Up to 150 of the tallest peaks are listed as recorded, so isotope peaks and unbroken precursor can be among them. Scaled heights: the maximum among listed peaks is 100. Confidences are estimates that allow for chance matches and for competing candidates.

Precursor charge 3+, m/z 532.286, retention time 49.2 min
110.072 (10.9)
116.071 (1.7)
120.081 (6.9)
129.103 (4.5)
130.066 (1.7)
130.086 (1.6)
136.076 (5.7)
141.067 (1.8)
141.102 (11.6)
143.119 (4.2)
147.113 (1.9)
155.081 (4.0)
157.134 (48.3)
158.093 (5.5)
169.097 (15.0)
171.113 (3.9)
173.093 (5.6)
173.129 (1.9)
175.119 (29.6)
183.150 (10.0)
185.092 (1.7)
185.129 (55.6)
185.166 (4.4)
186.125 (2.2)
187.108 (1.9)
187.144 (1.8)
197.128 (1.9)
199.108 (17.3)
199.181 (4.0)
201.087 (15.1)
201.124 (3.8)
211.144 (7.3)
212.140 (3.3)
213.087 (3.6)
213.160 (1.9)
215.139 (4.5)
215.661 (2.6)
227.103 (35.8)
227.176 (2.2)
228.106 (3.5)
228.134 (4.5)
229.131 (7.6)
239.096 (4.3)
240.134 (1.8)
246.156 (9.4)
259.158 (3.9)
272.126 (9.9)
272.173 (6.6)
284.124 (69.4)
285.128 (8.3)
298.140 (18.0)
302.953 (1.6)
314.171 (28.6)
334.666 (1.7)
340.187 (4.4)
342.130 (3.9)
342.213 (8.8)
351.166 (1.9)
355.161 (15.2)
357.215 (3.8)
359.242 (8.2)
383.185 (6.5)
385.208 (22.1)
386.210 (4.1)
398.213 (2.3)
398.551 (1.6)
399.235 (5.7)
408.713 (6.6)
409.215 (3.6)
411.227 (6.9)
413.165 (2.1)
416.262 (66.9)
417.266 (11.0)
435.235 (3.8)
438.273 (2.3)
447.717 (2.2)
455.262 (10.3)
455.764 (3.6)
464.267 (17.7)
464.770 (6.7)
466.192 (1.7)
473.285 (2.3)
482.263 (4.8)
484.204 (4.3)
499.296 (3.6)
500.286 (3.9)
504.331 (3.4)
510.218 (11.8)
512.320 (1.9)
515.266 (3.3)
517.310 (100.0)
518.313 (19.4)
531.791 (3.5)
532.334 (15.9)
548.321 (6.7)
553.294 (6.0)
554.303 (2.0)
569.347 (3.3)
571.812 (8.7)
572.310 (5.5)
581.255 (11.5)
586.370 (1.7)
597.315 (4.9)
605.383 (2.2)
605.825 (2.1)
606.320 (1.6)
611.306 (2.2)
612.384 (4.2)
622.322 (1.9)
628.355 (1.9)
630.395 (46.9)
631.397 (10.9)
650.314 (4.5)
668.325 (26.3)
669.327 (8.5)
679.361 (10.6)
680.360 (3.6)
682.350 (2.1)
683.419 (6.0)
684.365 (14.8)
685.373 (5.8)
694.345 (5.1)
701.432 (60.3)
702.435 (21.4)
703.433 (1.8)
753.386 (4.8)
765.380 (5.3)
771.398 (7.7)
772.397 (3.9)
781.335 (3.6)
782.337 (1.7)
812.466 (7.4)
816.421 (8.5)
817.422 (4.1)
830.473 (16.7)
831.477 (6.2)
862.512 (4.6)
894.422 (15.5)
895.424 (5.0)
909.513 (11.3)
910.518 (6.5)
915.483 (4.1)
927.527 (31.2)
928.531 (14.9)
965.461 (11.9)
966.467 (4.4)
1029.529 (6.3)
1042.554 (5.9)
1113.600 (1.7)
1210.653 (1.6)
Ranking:
- LAEAPADPEALTGLAR (99%)
Modifications: none; Bonds covered: 14 of 15; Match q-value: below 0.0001; Protein: Thioredoxin (FRAAL5903, Q0RDE1); Protein positions: 169-184; Species: Frankia alni; Measured neutral mass: 1593.836 Da; Order not fixed by the main ion series: L1-A2
Fragment ions: 141.102 -> AP-CO internal; 143.119 -> GL-CO internal; 157.134 -> a2; 158.093 -> y1-NH3; 169.097 -> AP internal; 171.113 -> GL internal; 173.093 -> AE-CO internal; 175.119 -> y1; 185.092 -> DP-CO internal; 185.129 -> b2; 187.144 -> LT-CO internal; 197.128 -> LT-H2O internal; 199.108 -> PE-CO internal; 201.087 -> AE internal; 213.087 -> DP internal; 215.139 -> LT internal; 227.103 -> PE internal; 228.106 -> PE internal iso1; 229.131 -> y2-NH3; 240.134 -> APA internal; 246.156 -> y2; 259.158 -> y5(2+); 272.126 -> AEA internal; 284.124 -> PAD internal; 285.128 -> PAD internal iso1; 298.140 -> EAP internal; 314.171 -> b3; 342.130 -> DPE internal; 342.213 -> y3-NH3; 355.161 -> APAD internal; 357.215 -> a4; 359.242 -> y3; 385.208 -> b4; 386.210 -> b4 iso1; 399.235 -> y4-NH3; 411.227 -> PEAL internal; 413.165 -> ADPE internal; 416.262 -> y4; 417.266 -> y4 iso1; 455.262 -> y9-H2O(2+); 455.764 -> y9-H2O(2+) iso1; 464.267 -> y9(2+); 464.770 -> y9(2+) iso1; 482.263 -> b5; 499.296 -> y5-H2O; 500.286 -> y5-NH3; 510.218 -> PADPE internal; 517.310 -> y5; 518.313 -> y5 iso1; 553.294 -> b6; 581.255 -> PADPEA internal; 597.315 -> y12-NH3(2+); 605.825 -> y12(2+); 612.384 -> y6-H2O; 630.395 -> y6; 631.397 -> y6 iso1; 650.314 -> b7-H2O; 668.325 -> b7; 669.327 -> b7 iso1; 683.419 -> y7-H2O; 701.432 -> y7; 702.435 -> y7 iso1; 703.433 -> y7 iso2; 765.380 -> b8; 812.466 -> y8-H2O; 830.473 -> y8; 831.477 -> y8 iso1; 894.422 -> b9; 895.424 -> b9 iso1; 909.513 -> y9-H2O; 910.518 -> y9-H2O iso1; 927.527 -> y9; 928.531 -> y9 iso1; 965.461 -> b10; 966.467 -> b10 iso1; 1042.554 -> y10; 1113.600 -> y11; 1210.653 -> y12

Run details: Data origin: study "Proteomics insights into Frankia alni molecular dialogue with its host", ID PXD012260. Sample species: Frankia alni ACN14a. Recorded for this sample: strain: ACN14a. Digestion enzyme: trypsin. Data were collected on Q Exactive.